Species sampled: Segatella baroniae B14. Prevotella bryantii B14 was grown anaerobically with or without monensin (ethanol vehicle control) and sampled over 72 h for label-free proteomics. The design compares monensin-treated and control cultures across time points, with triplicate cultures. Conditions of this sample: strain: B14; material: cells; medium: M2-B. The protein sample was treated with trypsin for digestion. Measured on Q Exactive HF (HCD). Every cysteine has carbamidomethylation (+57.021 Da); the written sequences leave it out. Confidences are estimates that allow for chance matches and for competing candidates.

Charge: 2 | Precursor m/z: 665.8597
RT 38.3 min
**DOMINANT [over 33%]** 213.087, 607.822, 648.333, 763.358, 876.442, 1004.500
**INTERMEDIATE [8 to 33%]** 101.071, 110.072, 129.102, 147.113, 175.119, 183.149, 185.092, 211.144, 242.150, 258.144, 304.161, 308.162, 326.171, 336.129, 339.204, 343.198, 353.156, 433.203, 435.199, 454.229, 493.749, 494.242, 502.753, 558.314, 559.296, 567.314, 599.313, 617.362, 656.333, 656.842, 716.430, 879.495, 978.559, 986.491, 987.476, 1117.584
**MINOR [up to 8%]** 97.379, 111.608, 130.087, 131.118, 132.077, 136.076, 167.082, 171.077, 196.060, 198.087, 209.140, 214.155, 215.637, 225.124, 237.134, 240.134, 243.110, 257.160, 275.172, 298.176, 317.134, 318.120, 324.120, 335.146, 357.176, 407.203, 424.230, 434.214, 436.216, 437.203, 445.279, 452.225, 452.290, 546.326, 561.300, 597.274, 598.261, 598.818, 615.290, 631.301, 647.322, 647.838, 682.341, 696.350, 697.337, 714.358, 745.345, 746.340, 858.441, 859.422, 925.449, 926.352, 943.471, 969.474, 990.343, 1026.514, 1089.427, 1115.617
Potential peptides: {"QSHVYVATGLQK": "confident, 99%"}
PTMs: none | Bond coverage: 10 of 11 | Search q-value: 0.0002 | Taxon: Segatella baroniae | Neutral mass: 1329.705 Da
Fragment ions:
- y1, 147.113
- y2, 275.172
- y4, 445.279
- y5, 546.326
- y6, 617.362
- y7, 716.430
- y8, 879.495
- y9, 978.559
- y10, 1115.617
- y10++, 558.314
- b3, 353.156
- b4, 452.225
- b5, 615.290
- b6, 714.358
- b9, 943.471
- y1-H2O, 129.102
- y1-NH3, 130.087
- y2-H2O, 257.160
- y2-NH3, 258.144
- b2-H2O, 198.087
- b3-H2O, 335.146
- b3-NH3, 336.129
- b4-H2O, 434.214
- b4-NH3, 435.199
- b5-H2O, 597.274
- b5-NH3, 598.261
- b6-H2O, 696.350
- b6-NH3, 697.337
- b9-H2O, 925.449
- a1, 101.071
- a4, 424.230
- ATGL internal, 343.198
- immonium H, 110.072
- immonium Y, 136.076
Looks chimeric with: DPIQLDSKEER [z=2] - y1 175.119, b2 213.087, y2 304.161, b3 326.171, y3 433.203, b4 454.229, y4 561.300, b5 567.314, y5 648.333, b6 682.341, y6 763.358, y7 876.442, y8 1004.500, b9 1026.514, y9 1117.584